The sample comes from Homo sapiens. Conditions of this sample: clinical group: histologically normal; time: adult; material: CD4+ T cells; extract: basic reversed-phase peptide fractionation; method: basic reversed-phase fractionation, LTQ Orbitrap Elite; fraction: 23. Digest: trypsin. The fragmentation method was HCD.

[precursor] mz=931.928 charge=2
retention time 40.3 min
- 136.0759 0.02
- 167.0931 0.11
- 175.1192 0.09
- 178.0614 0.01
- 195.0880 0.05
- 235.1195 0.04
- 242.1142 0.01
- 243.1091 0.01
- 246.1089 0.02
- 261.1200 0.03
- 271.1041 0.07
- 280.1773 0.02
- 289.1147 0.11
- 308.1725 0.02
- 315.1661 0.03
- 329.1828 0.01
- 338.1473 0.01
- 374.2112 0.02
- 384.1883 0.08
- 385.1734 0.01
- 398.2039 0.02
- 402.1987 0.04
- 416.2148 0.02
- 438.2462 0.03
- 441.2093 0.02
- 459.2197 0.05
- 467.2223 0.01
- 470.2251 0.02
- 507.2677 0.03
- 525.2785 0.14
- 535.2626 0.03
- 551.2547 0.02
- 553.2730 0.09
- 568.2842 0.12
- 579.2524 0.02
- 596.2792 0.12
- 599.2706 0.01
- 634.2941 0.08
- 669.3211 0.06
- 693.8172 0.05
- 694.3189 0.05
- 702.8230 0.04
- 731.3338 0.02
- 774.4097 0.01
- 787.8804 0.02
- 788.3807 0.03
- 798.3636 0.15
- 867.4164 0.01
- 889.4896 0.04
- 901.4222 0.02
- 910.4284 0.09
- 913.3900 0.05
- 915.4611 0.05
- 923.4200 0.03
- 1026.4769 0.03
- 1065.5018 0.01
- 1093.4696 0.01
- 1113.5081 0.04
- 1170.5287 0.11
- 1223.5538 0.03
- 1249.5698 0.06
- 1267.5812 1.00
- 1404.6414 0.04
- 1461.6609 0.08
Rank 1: [Carbamyl]-SGTLGHPGSLDETTYER, probability 99%
Modifications: carbamylation on the N-terminus | Formula: C77H119N23O31 | Calculated monoisotopic mass: 1861.8442 Da | Cleavages seen: 12 of 16 | Protein: Frataxin, mitochondrial (FXN, Q16595) | Location: 81-97 | Precursor neutral mass: 1861.841 Da | Order not shown by the fragments: S1-T3, Y15-E16
Peak assignments:
* 175.1192 = y1
* 467.2223 = y3
* 669.3211 = y5
* 798.3636 = y6
* 913.3900 = y7
* 1026.4769 = y8
* 1113.5081 = y9
* 1170.5287 = y10
* 1267.5812 = y11
* 634.2941 = y11²⁺
* 1404.6414 = y12
* 702.8230 = y12²⁺
* 1461.6609 = y13
* 731.3338 = y13²⁺
* 787.8804 = y14²⁺
* 289.1147 = b3
* 402.1987 = b4
* 459.2197 = b5
* 596.2792 = b6
* 1065.5018 = b11
* 1249.5698 = y11-H2O
* 693.8172 = y12-H2O²⁺
* 271.1041 = b3-H2O
* 384.1883 = b4-H2O
* 441.2093 = b5-H2O
* 261.1200 = a3
* 568.2842 = a6
* 923.4200 = p-NH3²⁺
* 167.0931 = GH-CO internal
* 195.0880 = GH internal
* 235.1195 = HP internal
* 242.1142 = PGS internal
* 308.1725 = LGH internal
* 329.1828 = GTLG internal
* 470.2251 = PGSLD internal
* 599.2706 = PGSLDE internal
* 136.0759 = immonium Y
* 694.3189 = y12-H2O²⁺+i
* 788.3807 = y14²⁺+i